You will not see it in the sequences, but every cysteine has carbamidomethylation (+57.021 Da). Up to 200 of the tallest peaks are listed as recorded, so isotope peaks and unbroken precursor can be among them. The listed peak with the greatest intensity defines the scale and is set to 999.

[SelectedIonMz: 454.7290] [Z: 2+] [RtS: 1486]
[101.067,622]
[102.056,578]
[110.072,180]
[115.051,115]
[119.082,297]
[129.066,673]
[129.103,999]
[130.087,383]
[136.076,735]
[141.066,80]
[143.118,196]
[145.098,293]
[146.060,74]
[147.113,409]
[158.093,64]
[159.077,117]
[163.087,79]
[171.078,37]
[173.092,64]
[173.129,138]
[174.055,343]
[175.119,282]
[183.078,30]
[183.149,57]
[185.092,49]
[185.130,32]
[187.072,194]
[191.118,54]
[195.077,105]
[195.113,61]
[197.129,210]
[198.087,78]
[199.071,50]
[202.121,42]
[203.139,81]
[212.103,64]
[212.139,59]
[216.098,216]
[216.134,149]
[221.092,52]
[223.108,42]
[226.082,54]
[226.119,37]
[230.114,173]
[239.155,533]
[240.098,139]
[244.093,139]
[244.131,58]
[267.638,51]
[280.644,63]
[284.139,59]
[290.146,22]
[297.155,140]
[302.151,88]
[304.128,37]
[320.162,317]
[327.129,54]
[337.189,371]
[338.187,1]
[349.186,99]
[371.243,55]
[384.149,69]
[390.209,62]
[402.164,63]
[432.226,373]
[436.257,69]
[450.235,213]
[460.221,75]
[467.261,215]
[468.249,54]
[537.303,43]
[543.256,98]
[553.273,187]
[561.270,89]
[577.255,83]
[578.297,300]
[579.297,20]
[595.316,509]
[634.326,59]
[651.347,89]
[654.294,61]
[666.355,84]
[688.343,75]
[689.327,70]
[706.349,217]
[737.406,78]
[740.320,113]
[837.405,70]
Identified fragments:
- 129.103: y1-18
- 129.066: b2
- 102.056: E immonium
- 147.113: y1
- 130.087: y1-17
- 337.189: y2
- 320.162: y2-17
- 230.114: a3
- 240.098: b3-18
- 651.347: y5
- 837.405: y7
- 436.257: y3
- 634.326: y5-17
- 537.303: y4
First choice: AGENTVW[Trp->Kynurenin]K
ID confidence: probable
Close rivals: -
Modifications: oxidation to kynurenine on W7
Molecular formula: C39H61N11O14
Error: +3.8 ppm
Intensity explained: 31%
Cleavages seen: 7 of 7
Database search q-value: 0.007
From protein: Chaperone protein HtpG (htpG, A0AA87NRT2)
Residues the ladder does not order: none

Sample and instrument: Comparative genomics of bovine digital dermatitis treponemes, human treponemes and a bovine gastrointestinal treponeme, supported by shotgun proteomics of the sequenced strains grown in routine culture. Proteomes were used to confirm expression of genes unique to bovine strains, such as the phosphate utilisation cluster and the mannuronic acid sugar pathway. The sample: organism: Treponema sp. T19; material: cell pellet. The proteins had been digested by trypsin. The data come from Q Exactive.